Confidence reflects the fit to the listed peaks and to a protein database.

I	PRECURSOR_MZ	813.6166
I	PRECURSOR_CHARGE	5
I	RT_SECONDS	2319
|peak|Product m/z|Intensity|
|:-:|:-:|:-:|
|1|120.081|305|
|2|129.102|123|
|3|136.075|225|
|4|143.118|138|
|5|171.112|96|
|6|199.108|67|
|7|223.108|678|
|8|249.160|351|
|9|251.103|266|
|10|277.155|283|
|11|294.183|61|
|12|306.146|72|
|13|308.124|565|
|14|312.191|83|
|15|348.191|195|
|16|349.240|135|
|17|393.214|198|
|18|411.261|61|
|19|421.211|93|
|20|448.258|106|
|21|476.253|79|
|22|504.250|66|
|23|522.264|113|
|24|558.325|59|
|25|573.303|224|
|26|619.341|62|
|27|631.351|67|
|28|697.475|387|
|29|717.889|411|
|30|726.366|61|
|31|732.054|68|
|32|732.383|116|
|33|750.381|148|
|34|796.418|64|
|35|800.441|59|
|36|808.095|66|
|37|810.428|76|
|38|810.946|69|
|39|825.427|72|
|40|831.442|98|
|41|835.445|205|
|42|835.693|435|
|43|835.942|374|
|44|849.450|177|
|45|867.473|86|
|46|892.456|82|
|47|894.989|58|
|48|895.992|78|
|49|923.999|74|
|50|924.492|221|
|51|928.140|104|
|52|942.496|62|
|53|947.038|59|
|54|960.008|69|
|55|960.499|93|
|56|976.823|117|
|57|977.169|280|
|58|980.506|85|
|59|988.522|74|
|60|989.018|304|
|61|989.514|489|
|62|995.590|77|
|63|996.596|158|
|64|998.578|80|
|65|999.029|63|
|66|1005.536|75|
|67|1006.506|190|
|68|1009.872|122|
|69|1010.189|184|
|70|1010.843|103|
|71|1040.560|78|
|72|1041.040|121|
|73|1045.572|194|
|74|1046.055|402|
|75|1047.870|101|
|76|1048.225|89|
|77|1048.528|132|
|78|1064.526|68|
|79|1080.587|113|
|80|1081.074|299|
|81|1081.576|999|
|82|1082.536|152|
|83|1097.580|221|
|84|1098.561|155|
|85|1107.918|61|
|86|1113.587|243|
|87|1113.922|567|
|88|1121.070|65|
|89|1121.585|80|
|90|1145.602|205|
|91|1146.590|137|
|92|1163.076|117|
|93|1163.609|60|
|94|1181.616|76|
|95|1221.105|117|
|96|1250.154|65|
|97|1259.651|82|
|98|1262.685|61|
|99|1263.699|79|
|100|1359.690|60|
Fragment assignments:
| m/z | ion |
|---|---|
| 619.341 | y5 |
| 750.381 | y6 +M |
| 849.450 | y7 +V |
| 1145.602 | y10 +PAQ |
| 573.303 | y10^2 |
| 1259.651 | y11 +N |
| 825.427 | y15^2 |
| 976.823 | y27^3 |
| 1009.872 | y28^3 +V |
| 1113.587 | y31^3 +PTL |
| 1181.616 | y33^3 +GF |
| 251.103 | b2 +SY |
| 308.124 | b3 +G |
| 421.211 | b4 +I |
| 522.264 | b5 +T |
| 129.102 | y1-H2O |
| 732.383 | y6-H2O |
| 831.442 | y7-H2O |
| 960.499 | y8-NH3 |
| 504.250 | b5-H2O |
| 223.108 | a2 |
| 393.214 | a4 |
| 294.183 | internal PTL-H2O |
| 306.146 | internal TGF |
| 312.191 | internal PTL |
| 411.261 | internal PTLV |
| 120.081 | immonium F |
| 136.075 | immonium Y |
| 1113.922 | y31^3 isotope |
Peptide candidates:
1) SYGITGFPTLVFADAQGRPVHTVVGYANPAQVMQDTKK (confidence 0.90)
Modifications: none
Formula: C183H283N49O54S
Precursor mass error: -3.9 ppm
Share of listed intensity explained: 33%
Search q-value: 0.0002
Protein's organism: Akkermansia muciniphila
Observed mass: 4063.047 Da
Residues whose order the peaks leave open: S1-Y2, G6-F7, P8-L10, F12-V23, V24-A27, P29-Q31, Q34-K38

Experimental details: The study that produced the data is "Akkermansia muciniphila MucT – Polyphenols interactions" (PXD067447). Species of origin: Akkermansia muciniphila ATCC BAA-835. Conditions of this sample: strain: MucT (ATCC BAA-835); material: cells; medium: basal medium; treatment: vehicle control; time: 21 h. Digestion was done with trypsin. Instrument used: Orbitrap Exploris 480. Fragmentation used: HCD.